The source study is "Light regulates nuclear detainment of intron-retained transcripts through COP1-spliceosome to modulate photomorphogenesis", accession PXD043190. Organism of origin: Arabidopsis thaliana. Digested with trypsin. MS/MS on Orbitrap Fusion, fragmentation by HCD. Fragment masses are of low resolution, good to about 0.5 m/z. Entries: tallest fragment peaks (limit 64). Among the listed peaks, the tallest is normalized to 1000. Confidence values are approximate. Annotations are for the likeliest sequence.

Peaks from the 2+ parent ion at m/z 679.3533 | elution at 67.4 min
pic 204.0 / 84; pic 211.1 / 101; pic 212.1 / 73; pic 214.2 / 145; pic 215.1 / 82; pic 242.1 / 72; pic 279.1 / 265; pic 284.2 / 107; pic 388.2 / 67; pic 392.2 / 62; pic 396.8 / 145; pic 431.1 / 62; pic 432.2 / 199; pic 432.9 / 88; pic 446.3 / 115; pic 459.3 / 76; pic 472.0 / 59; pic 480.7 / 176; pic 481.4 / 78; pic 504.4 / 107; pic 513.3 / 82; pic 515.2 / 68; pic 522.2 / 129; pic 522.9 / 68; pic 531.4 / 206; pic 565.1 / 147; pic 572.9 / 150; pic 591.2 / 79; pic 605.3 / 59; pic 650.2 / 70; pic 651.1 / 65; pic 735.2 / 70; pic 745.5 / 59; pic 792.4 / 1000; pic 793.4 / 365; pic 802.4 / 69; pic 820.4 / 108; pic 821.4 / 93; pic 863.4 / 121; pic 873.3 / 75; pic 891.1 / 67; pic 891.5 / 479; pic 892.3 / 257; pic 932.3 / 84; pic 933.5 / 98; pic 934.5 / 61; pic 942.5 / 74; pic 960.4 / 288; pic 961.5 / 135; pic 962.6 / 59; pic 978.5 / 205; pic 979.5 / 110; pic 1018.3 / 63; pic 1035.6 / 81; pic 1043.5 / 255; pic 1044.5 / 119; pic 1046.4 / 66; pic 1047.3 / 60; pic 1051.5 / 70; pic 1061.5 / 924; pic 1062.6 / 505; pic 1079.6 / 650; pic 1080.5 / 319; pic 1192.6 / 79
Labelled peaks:
mz,ion
279.1,y2
242.1,b2
504.4,b4
792.4,b8
396.8,b8(2+)
891.5,b9
446.3,b9(2+)
978.5,b10
1079.6,b11
1192.6,b12
605.3,y6-18
960.4,b10-18
1061.5,b11-18
214.2,a2
863.4,a9
1051.5,a11
793.4,b8+i
892.3,b9+i
961.5,b10-18+i
979.5,b10+i
1062.6,b11-18+i
1080.5,b11+i
Candidate: KLDFSSGGVSTIF, probability 0.99
Mods: none; Cleavages seen: 7 of 12; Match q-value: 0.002; Neutral mass: 1356.692 Da; Cleavage: one end was not made by the enzyme; Stretches of unproven order: K1-L2, D3-F4, S5-G8